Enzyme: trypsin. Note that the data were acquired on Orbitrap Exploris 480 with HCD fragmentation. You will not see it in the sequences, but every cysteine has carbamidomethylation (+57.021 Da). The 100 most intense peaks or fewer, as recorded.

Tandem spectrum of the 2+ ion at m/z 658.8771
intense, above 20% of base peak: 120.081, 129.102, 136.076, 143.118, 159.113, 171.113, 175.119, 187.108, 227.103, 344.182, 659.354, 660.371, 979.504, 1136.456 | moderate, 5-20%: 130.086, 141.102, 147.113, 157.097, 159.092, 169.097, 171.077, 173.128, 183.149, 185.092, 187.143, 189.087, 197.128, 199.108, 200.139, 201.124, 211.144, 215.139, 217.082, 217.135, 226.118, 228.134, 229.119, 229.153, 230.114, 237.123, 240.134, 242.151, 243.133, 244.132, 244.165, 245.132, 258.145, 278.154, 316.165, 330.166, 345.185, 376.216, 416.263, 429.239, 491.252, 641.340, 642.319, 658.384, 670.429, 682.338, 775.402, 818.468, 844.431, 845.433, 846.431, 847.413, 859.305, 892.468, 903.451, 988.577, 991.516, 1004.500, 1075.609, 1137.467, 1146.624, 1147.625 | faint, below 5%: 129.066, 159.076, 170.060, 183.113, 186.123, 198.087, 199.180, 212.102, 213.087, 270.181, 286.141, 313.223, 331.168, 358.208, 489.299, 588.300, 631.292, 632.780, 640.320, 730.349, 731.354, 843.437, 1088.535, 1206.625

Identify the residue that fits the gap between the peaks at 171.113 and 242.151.
The observed gap, 71.038, agrees with the residue mass of alanine (A), 71.037.

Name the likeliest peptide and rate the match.
1. VAASGLDTILASAK, near certain

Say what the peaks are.
y1 (147.11), y4 (376.22), y5 (489.30), y8 (818.47), y10 (988.58), y11 (1075.61), y12 (1146.62), b2 (171.11), b3 (242.15), y1-H2O (129.10), y1-NH3 (130.09), y2-H2O (200.14), y2-NH3 (201.12), y4-H2O (358.21), a2 (143.12), y12 13C (1147.63)

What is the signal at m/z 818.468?
Peak m/z 818.468 -> y8: the last 8 residues (DTILASAK), charge 1+.

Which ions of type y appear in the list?
y1, y4, y5, y8, y10, y11 and y12.